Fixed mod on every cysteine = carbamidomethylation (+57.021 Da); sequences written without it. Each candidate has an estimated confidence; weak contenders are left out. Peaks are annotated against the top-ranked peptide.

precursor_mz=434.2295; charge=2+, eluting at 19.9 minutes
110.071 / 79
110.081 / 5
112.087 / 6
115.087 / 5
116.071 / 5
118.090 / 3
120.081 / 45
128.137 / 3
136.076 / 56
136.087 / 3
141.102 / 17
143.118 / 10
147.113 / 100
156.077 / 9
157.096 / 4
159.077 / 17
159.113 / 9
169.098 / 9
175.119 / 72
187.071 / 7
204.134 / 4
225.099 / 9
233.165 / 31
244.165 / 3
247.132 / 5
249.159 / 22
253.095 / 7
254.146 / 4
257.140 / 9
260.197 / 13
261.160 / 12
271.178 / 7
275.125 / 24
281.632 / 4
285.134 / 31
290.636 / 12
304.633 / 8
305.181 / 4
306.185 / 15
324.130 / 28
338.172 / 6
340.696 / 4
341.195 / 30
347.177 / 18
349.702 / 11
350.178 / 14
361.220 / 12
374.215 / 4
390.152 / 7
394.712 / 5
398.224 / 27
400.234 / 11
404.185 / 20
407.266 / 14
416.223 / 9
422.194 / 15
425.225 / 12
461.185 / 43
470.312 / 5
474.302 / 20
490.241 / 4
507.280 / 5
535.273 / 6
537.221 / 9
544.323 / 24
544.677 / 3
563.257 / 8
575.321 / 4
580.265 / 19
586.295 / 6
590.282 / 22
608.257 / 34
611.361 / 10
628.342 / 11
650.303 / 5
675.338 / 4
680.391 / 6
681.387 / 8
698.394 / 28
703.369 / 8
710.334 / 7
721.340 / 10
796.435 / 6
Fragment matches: 147.113 [y1]; 260.197 [y2]; 407.266 [y3]; 544.323 [y4]; 681.387 [y5]; 341.195 [y5++]; 187.071 [b2]; 324.130 [b3]; 461.185 [b4]; 608.257 [b5]; 304.633 [b5++]; 721.340 [b6]; 159.077 [a2]; 580.265 [a5]; 425.225 [precursor-H2O++]; 390.152 [internal DHH]; 422.194 [internal HHF]; 535.273 [internal HHFI]; 537.221 [internal DHHF]; 110.071 [Imm-H]; 120.081 [Imm-F]
Sequences that fit:
1. ADHHFIK: 0.90
Modified residues: none | Chemical formula: C40H58N12O10 | Precursor error: +5.3 ppm | Explained intensity: 42% | Backbone bonds with an ion: 5 of 6 | Species: Homo sapiens | Neutral mass: 866.444 Da

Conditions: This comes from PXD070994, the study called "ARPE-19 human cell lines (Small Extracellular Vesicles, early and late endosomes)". This one is from Homo sapiens. Recorded for this sample: strain: ARPE-19; material: late endosomes; genotype: wild type. Proteins were subjected to digestion with trypsin. The spectra were recorded on Q Exactive HF.